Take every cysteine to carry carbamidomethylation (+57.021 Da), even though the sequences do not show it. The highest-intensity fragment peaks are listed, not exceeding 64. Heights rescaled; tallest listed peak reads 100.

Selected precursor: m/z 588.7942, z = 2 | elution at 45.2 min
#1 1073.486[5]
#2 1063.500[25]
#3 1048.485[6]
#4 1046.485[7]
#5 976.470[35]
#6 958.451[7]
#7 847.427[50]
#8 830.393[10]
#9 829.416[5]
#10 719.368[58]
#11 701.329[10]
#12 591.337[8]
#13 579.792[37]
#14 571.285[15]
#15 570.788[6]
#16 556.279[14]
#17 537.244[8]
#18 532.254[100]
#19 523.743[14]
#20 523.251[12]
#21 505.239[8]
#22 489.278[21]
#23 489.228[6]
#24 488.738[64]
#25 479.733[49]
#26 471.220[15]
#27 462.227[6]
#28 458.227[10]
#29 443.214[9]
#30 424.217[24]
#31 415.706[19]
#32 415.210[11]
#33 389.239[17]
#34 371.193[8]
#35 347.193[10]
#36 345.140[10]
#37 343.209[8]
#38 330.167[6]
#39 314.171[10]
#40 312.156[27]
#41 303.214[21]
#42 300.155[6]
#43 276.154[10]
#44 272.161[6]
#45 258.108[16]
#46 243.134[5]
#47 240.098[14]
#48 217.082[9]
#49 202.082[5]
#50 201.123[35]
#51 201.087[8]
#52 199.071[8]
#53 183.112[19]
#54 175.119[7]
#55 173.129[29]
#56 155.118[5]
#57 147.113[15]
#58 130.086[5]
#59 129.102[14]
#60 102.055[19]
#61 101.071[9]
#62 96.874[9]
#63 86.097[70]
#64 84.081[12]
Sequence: LSEQETGERK
Estimated probability: 90%
Close rivals: nothing close
Monoisotopic mass: 1175.5782 Da; Cleavages seen: 7 of 9; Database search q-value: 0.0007; Precursor neutral mass: 1175.574 Da; Stretches of unproven order: E5-T6, G7-E8
Fragment matches:
#1 1073.486[5] "n/a"
#2 1063.500[25] "y9"
#3 1048.485[6] "n/a"
#4 1046.485[7] "n/a"
#5 976.470[35] "y8"
#6 958.451[7] "y8-H2O"
#7 847.427[50] "y7"
#8 830.393[10] "y7-NH3"
#9 829.416[5] "y7-H2O"
#10 719.368[58] "y6"
#11 701.329[10] "n/a"
#12 591.337[8] "n/a"
#13 579.792[37] "precursor-H2O^2+"
#14 571.285[15] "n/a"
#15 570.788[6] "n/a"
#16 556.279[14] "n/a"
#17 537.244[8] "n/a"
#18 532.254[100] "y9^2+"
#19 523.743[14] "y9-NH3^2+"
#20 523.251[12] "y9-H2O^2+"
#21 505.239[8] "n/a"
#22 489.278[21] "y4"
#23 489.228[6] "n/a"
#24 488.738[64] "y8^2+"
#25 479.733[49] "y8-H2O^2+"
#26 471.220[15] "n/a"
#27 462.227[6] "n/a"
#28 458.227[10] "b4"
#29 443.214[9] "n/a"
#30 424.217[24] "y7^2+"
#31 415.706[19] "y7-NH3^2+"
#32 415.210[11] "y7-H2O^2+"
#33 389.239[17] "n/a"
#34 371.193[8] "n/a"
#35 347.193[10] "n/a"
#36 345.140[10] "internal-SEQ"
#37 343.209[8] "n/a"
#38 330.167[6] "b3"
#39 314.171[10] "n/a"
#40 312.156[27] "b3-H2O"
#41 303.214[21] "y2"
#42 300.155[6] "n/a"
#43 276.154[10] "n/a"
#44 272.161[6] "n/a"
#45 258.108[16] "internal-EQ"
#46 243.134[5] "n/a"
#47 240.098[14] "internal-EQ-H2O"
#48 217.082[9] "internal-SE"
#49 202.082[5] "n/a"
#50 201.123[35] "b2"
#51 201.087[8] "n/a"
#52 199.071[8] "internal-SE-H2O"
#53 183.112[19] "b2-H2O"
#54 175.119[7] "n/a"
#55 173.129[29] "a2"
#56 155.118[5] "n/a"
#57 147.113[15] "y1"
#58 130.086[5] "y1-NH3"
#59 129.102[14] "y1-H2O"
#60 102.055[19] "imm E"
#61 101.071[9] "imm Q"
#62 96.874[9] "n/a"
#63 86.097[70] "imm L/I"
#64 84.081[12] "imm K-NH3"

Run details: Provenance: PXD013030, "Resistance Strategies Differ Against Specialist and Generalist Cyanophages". Sample conditions: organism: Synechococcus; treatment: cyanophage infection. Cleavage enzyme: trypsin. These are HCD spectra acquired on Q Exactive.